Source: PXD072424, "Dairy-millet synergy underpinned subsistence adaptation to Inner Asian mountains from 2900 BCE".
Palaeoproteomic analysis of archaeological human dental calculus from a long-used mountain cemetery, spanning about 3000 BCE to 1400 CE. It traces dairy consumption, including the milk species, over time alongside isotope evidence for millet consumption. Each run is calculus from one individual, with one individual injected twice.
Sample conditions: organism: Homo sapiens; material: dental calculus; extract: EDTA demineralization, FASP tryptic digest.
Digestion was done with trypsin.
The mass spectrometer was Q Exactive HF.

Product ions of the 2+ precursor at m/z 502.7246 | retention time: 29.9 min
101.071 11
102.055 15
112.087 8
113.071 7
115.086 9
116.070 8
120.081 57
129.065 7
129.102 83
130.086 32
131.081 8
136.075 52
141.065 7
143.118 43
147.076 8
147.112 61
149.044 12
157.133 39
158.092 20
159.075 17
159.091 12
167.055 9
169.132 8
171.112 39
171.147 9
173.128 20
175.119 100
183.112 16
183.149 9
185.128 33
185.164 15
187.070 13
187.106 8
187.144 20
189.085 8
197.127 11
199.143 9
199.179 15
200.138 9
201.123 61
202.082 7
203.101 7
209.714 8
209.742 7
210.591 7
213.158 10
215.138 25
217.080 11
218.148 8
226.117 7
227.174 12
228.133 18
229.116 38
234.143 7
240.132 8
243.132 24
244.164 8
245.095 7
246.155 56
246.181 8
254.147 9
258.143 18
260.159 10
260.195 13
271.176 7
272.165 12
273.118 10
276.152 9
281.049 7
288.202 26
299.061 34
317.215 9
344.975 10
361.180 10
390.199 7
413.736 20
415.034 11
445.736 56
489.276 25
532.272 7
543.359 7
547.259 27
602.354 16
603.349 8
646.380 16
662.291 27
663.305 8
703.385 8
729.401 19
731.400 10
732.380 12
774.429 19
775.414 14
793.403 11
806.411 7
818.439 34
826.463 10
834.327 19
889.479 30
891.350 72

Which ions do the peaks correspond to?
{"175.119": "y1", "891.350": "y8", "246.155": "y2", "143.118": "a2", "171.112": "b2", "662.291": "y5", "547.259": "y4", "158.092": "y1-NH3", "834.327": "y7", "228.133": "b3", "159.091": "immonium W", "361.180": "y3", "200.138": "a3", "112.087": "immonium R-NH3"}

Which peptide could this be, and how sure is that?
LGGDDWDAR [0.99]

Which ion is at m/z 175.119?
The identity of the m/z 175.119 peak is y1: the last residue (R), charge 1+.

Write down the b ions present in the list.
b2 and b3.

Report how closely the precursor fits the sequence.
The computed m/z is 502.7252; the error is therefore -1.3 ppm.

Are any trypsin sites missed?
The peptide contains none.